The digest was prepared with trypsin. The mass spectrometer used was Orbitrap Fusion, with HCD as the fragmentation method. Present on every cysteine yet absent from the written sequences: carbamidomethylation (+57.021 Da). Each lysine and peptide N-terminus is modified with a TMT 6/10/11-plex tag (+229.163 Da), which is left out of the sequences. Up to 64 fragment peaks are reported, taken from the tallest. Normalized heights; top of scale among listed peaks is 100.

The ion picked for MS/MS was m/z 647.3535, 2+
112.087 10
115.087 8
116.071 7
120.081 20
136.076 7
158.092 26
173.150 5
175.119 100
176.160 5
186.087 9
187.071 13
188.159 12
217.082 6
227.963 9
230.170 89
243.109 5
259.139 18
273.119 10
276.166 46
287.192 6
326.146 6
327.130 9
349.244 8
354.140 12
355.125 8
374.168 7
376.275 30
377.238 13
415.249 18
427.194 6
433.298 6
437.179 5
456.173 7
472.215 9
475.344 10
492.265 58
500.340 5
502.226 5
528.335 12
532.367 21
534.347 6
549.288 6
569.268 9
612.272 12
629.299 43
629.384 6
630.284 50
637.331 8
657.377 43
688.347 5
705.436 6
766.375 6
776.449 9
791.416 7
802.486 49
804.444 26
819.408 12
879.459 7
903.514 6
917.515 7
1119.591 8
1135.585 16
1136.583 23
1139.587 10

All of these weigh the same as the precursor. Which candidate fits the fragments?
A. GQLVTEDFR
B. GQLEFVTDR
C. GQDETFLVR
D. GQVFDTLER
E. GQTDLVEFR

Option B, GQLEFVTDR.

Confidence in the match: firm, 99%
Identified fragments: 175.12 = y1; 637.33 = y5; 766.38 = y6; 879.46 = y7; 287.19 = b1; 415.25 = b2; 528.34 = b3; 657.38 = b4; 804.44 = b5; 903.51 = b6; 1119.59 = b8; 158.09 = y1-NH3; 273.12 = y2-NH3; 374.17 = y3-NH3; 500.34 = a3; 629.38 = a4; 776.45 = a5; 112.09 = imm. R-NH3; 120.08 = imm. F; 230.17 = whole tag